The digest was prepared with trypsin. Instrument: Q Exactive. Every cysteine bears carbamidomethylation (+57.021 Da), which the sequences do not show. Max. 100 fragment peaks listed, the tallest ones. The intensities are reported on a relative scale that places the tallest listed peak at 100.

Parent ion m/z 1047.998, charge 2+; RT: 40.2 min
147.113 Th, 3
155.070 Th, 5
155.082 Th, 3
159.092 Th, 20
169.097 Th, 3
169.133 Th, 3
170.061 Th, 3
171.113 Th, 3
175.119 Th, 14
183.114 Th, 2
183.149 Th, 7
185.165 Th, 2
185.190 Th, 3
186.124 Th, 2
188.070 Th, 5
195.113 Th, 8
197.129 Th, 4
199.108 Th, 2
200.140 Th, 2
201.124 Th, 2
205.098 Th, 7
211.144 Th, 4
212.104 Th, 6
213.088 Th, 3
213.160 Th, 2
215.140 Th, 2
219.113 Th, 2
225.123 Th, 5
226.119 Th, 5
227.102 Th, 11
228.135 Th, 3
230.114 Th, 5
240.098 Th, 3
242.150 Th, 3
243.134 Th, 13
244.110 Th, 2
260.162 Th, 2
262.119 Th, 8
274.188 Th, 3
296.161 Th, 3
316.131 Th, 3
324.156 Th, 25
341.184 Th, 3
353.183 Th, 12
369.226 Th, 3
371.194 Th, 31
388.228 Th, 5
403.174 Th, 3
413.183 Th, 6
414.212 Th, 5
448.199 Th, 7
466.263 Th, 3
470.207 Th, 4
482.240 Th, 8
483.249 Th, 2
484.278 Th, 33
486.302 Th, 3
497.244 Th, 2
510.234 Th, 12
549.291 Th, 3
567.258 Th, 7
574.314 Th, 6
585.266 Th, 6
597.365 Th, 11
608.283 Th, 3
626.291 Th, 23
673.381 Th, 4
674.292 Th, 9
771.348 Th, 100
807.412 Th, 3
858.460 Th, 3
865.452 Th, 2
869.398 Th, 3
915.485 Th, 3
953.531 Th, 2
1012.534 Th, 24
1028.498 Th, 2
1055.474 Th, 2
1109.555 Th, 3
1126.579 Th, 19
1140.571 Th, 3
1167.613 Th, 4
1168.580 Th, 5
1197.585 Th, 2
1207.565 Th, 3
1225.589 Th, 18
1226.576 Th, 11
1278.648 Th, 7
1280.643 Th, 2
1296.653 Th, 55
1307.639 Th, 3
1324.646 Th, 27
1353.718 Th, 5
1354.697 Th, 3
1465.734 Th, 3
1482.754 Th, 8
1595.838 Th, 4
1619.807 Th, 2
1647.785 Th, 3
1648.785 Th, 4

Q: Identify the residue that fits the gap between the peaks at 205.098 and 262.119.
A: The separation is 57.021, consistent with glycine (G) at residue mass 57.021.

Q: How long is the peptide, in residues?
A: Number of residues: 17.

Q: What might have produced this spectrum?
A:
  EQRPDGWWLGVPPEWGW: 99%

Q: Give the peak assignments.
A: Imm-W = 159.09; y1 = 205.10; a2 = 230.11; b2-H2O = 240.10; y2-H2O = 244.11; y2 = 262.12; internal PPE = 324.16; internal PEW = 413.18; b3 = 414.21; y3 = 448.20; internal PEWG = 470.21; internal QRPD = 497.24; internal PPEW = 510.23; internal PPEWG = 567.26; b5-H2O = 608.28; b5 = 626.29; y5 = 674.29; y6 = 771.35; b7 = 869.40; b8 = 1055.47; a10 = 1197.59; b10-H2O = 1207.57; b10 = 1225.59; a11 = 1296.65; b11 = 1324.65; a14 = 1619.81; b14 = 1647.79; b14 M+1 = 1648.79

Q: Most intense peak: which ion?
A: Peak at m/z 771.348, assigned y6: the last 6 residues (PPEWGW), charge 1+.

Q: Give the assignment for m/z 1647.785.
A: The ion at m/z 1647.785 is b14, corresponding to the first 14 residues (EQRPDGWWLGVPPE), charge 1+.

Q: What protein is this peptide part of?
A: Lipoprotein (NITMOv2_1444, A0A0K2GA76), residues 162 to 178.